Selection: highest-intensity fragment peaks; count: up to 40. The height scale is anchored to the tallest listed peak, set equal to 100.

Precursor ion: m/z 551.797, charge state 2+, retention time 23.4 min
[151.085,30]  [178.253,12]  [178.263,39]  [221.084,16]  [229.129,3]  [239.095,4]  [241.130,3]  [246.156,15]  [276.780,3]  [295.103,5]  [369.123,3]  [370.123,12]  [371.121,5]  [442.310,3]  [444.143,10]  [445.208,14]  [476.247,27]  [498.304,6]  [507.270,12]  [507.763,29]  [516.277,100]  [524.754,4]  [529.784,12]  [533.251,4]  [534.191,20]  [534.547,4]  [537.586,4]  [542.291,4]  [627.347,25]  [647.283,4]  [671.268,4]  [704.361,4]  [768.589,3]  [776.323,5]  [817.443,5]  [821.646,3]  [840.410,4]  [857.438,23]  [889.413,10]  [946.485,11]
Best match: REIVETERA (99%)
Modifications: none
Chemical formula: C45H79N15O17
Calculated monoisotopic mass: 1101.5778 Da
Explained intensity: 27%
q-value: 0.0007
Source protein: Pleckstrin homology domain-containing family G member 2 (PLEKHG2, Q9H7P9)
Position in protein: 108-116
Measured neutral mass: 1101.579 Da
Peak labels:
mz,ion
229.129,y2-NH3
246.156,y2
476.247,y4
498.304,b4
507.270,b8^2
627.347,b5
704.361,y6
817.443,y7
840.410,b7-NH3
857.438,b7
946.485,y8

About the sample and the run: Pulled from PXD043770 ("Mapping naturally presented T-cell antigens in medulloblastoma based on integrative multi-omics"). Sample origin: Homo sapiens. The sample: material: brain tumor tissue; clinical group: medulloblastoma; extract: HLA class I immunoprecipitation (W6/32). The workflow contained no protease digestion step. Acquisition: CID on Orbitrap Fusion Lumos.